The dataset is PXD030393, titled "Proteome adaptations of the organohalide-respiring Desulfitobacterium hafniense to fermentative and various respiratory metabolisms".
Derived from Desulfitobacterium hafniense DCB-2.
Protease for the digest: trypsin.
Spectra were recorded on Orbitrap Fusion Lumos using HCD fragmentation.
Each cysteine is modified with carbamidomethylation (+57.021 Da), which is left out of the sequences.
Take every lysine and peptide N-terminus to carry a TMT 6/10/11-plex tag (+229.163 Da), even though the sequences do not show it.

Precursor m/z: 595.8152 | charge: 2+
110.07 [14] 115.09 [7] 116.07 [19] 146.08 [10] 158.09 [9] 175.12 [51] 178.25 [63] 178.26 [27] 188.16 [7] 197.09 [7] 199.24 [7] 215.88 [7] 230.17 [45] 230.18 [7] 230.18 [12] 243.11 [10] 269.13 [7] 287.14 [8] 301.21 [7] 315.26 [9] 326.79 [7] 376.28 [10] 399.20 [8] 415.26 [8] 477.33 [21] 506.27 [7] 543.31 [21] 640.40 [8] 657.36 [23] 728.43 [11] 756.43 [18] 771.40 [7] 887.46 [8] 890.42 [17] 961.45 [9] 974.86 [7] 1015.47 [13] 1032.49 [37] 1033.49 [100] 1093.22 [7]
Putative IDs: {"ANQNVMER": "99%"}
Matched intensity: 33%
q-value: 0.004
Protein's organism: Desulfitobacterium hafniense
Order not shown by the fragments: none
Interpreted peaks: 158.09 -> y1-17, 175.12 -> y1, 230.17 -> cleaved tag, 287.14 -> y2-17, 301.21 -> b1, 415.26 -> b2, 543.31 -> b3, 657.36 -> b4, 728.43 -> a5, 756.43 -> b5, 887.46 -> b6, 890.42 -> y7